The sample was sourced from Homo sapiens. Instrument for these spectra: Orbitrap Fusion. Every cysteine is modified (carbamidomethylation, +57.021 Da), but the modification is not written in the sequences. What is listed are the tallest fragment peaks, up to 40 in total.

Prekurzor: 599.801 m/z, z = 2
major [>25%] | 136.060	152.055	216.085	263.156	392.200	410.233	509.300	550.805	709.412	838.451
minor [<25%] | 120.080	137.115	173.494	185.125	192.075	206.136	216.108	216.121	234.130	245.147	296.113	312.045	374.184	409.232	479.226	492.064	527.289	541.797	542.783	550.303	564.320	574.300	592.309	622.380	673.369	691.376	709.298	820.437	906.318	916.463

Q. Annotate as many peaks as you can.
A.
- 185.125: y1 +R(+10)
- 410.233: y3 +PQ
- 509.300: y4 +V
- 622.380: y5 +L
- 709.412: y6 +S
- 838.451: y7 +E
- 820.437: y7-H2O
- 263.156: b3-H3PO4
- 392.200: b4-H3PO4
- 479.226: b5-H3PO4
- 592.309: b6-H3PO4
- 691.376: b7-H3PO4
- 550.805: p-H3PO4 2+

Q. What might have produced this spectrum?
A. GS(ph)K(+8)ESLVPQR(+10) [99%]

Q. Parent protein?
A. Serine/threonine-protein kinase LATS1 (LATS1, O95835), residues 180 to 189.